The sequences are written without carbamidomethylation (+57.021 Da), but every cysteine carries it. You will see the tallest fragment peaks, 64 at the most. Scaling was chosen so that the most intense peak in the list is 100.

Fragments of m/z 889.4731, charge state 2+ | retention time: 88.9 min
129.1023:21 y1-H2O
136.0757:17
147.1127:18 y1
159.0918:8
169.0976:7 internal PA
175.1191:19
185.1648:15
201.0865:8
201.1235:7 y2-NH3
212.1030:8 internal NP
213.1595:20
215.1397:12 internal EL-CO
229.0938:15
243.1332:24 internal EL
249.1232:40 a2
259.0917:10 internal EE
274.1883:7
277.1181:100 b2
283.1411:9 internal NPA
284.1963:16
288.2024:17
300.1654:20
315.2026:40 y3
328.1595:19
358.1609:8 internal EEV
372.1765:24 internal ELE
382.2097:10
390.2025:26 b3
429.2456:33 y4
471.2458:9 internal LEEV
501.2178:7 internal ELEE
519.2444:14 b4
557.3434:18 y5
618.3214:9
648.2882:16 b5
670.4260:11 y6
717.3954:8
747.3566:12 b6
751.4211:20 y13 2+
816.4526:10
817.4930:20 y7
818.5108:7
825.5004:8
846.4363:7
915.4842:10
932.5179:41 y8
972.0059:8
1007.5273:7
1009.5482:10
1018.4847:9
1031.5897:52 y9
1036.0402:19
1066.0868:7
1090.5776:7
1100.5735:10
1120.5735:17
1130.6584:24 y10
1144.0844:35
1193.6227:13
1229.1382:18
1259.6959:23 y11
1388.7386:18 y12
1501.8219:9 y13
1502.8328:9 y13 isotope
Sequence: FELEEVVDFLKNPAK
Est. probability: 99%
PTMs: none; Elemental formula: C83H128N18O25; Calculated monoisotopic mass: 1776.9298 Da; Precursor mass error: +1.0 ppm; Intensity explained: 63%; Bond coverage: 12 of 14; Protein match: FtsH protease (FTSH, D8LBE1); Taxon: Ectocarpus siliculosus; Order not shown by the fragments: F1-E2, P13-A14

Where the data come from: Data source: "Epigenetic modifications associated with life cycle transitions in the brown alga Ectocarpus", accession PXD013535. The sample originates from Ectocarpus siliculosus. Conditions of this sample: strain: Ec32; material: histones from isolated nuclei; extract: acid-extracted histones, SDS-PAGE gel band, protease digest. Protein digestion was performed with trypsin. Mass spectrometer: Q Exactive HF-X. Fragmentation method: HCD.